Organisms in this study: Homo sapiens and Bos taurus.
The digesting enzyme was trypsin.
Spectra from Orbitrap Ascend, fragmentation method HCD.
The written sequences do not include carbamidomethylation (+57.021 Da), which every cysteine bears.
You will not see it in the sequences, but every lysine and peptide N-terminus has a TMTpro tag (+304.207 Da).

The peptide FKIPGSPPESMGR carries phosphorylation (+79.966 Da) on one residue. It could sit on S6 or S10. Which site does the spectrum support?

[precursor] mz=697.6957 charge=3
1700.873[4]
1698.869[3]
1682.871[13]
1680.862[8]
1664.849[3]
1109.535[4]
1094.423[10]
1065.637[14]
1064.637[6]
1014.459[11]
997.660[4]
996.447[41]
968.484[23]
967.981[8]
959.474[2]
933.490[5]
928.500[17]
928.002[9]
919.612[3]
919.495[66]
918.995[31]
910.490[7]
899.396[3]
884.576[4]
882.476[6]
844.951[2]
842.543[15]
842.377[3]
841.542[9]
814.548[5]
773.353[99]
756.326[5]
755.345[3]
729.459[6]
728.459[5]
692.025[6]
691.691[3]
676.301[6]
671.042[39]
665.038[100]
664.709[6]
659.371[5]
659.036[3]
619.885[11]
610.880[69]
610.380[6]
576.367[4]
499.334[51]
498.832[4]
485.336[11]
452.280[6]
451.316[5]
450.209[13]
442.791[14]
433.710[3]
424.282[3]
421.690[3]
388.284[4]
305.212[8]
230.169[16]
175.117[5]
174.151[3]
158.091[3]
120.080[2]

S6 fits y6 at 676.301 and y7 at 773.353; the alternative, S10, fails to. The modification is located at S6, i.e. FKIPGS[Phospho]PPESMGR.

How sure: near certain, 99%
Peak assignments: 120.08 -> imm(F) | 158.09 -> y1-NH3 | 175.12 -> y1 | 305.21 -> intact tag | 421.69 -> y8-H3PO4++ | 424.28 -> a1 | 442.79 -> b2++ | 450.21 -> y4 | 452.28 -> b1 | 499.33 -> b3++ | 576.37 -> b5++ | 610.88 -> b6-H3PO4++ | 665.04 -> parent-H3PO4+++ | 676.30 -> y6 | 691.69 -> parent-H2O+++ | 692.03 -> parent-NH3+++ | 755.35 -> y7-H2O | 756.33 -> y7-NH3 | 773.35 -> y7 | 842.38 -> y8-H3PO4 | 884.58 -> b2 | 899.40 -> y9-H3PO4 | 996.45 -> y10-H3PO4 | 997.66 -> b3 | 1094.42 -> y10 | 1109.54 -> y11-H3PO4